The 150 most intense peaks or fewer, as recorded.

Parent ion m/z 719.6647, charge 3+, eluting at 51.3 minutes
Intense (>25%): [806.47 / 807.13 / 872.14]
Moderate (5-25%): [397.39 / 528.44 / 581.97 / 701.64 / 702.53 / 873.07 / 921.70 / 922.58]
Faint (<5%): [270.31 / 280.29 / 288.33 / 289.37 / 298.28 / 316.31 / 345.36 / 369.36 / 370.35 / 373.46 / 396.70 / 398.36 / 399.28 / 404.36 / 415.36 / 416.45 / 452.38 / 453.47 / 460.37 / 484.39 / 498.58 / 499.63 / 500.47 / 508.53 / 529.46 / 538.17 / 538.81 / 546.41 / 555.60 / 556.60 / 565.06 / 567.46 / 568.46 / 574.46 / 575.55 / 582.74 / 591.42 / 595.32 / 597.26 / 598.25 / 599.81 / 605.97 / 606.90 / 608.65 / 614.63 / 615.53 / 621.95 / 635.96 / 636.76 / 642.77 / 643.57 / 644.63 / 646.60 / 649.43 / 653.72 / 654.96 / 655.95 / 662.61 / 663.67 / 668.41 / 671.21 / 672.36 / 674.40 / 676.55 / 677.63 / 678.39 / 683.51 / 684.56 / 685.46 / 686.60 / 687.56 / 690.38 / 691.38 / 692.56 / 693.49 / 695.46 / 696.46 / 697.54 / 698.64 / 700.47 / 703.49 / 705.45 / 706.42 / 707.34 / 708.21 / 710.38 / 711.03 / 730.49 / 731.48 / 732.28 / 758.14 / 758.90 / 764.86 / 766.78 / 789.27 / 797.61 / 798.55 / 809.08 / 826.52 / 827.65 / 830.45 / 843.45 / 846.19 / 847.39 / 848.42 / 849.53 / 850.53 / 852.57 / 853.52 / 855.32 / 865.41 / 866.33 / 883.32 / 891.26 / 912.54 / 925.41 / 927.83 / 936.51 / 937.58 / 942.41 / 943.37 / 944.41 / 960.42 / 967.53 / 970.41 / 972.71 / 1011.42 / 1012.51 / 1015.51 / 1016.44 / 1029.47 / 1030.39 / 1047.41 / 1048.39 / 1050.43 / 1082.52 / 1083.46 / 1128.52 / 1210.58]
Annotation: 806.47 [y15²⁺] | 872.14 [y16²⁺ or b16²⁺] | 397.39 [b3-H2O or y3-H2O] | 921.70 [y17²⁺] | 581.97 [y16³⁺] | 528.44 [b4-H2O] | 298.28 [b2-H2O] | 730.49 [a6] | 538.17 [y15³⁺] | 508.53 [y9²⁺] | 529.46 [b4-H2O isotope]
Top hit: EWVMPDDGVLPEGSMVMHK
How sure: probable
Modified residues: none
Matched intensity: 37%
Cleavages seen: 4 of 18
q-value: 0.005
Protein: Uncharacterized protein (CHLRE_07g319300v5, A0A2K3DIY0)
Position in protein: 508-526
Protein's organism: Chlamydomonas reinhardtii
Residues the ladder does not order: E1-W2, P5-L10, P11-K19

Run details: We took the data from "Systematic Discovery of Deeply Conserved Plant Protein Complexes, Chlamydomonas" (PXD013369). Biological source: Chlamydomonas reinhardtii. Experimental condition: run type: fraction series; material: whole cells; fraction: 50. Peptides were generated by digestion with trypsin. Fragmented by CID. Fragment masses are of low resolution, good to about 0.5 m/z.